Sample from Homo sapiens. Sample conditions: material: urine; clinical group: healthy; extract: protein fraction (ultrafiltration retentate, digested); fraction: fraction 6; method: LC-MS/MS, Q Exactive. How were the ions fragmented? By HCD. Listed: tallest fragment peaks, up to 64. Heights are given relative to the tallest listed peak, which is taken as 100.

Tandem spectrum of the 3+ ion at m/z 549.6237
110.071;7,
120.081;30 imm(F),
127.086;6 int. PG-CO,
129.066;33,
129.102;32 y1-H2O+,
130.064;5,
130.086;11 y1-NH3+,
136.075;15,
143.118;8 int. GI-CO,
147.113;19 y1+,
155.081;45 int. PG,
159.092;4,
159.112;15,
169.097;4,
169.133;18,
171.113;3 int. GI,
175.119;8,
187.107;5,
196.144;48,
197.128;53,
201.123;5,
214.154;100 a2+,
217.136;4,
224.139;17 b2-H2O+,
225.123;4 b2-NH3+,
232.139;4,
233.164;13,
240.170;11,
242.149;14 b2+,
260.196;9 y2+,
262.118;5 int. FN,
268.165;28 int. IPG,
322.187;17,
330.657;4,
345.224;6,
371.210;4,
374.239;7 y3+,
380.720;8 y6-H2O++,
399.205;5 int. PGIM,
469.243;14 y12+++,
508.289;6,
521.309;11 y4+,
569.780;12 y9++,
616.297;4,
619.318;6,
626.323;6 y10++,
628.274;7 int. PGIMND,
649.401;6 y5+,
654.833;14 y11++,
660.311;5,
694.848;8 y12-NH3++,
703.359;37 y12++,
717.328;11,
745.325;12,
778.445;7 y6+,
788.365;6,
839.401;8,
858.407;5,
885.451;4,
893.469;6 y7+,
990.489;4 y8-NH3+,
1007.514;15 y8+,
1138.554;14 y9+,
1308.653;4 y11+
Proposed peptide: QIPGIMNDEKFNLK
Certainty: 99%
Other candidates: none
PTMs: none; Formula: C73H119N19O22S; Monoisotopic mass: 1645.8498 Da; Share of listed intensity explained: 60%; Protein: Hepatitis A virus cellular receptor 2 (HAVCR2, Q8TDQ0); Organism: Homo sapiens; Neutral mass: 1645.849 Da